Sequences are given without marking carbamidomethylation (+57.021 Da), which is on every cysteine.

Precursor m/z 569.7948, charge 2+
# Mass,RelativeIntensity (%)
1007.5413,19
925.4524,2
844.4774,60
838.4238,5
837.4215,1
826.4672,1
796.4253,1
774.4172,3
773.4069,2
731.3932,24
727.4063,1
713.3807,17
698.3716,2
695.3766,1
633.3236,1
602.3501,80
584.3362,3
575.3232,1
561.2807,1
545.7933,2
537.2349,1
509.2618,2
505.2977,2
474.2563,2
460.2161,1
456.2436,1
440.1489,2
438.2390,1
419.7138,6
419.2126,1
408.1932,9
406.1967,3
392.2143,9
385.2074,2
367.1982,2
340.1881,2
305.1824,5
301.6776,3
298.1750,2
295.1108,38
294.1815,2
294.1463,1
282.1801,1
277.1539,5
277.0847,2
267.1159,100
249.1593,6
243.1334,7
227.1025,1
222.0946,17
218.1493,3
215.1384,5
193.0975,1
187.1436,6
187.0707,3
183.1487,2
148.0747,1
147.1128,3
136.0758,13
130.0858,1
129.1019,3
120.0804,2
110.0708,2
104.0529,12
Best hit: MYLEPLSSAK (confident)
PTMs: none
Formula: C51H83N11O16S
Calculated monoisotopic mass: 1137.5740 Da
Precursor mass error: +0.9 ppm
Precursor neutral mass: 1137.575 Da
Peaks accounted for:
147.1128,y1+ +K
218.1493,y2+ +A
305.1824,y3+ +S
392.2143,y4+ +S
505.2977,y5+ +L
602.3501,y6+ +P
301.6776,y6++
731.3932,y7+ +E
844.4774,y8+ +L
1007.5413,y9+ +Y
295.1108,b2+ +MY
408.1932,b3+ +L
537.2349,b4+ +E
129.1019,y1-H2O+
130.0858,y1-NH3+
584.3362,y6-H2O+
713.3807,y7-H2O+
826.4672,y8-H2O+
267.1159,a2+
561.2807,precursor-NH3++
215.1384,internal LE-CO
227.1025,internal EP
243.1334,internal LE
249.1593,internal YL-CO
277.1539,internal YL
298.1750,internal PLS
340.1881,internal LEP
385.2074,internal PLSS
406.1967,internal YLE
456.2436,internal PLSSA
104.0529,Imm-M
136.0758,Imm-Y

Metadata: Fragmentation by HCD. Sample: chemically synthesised peptides.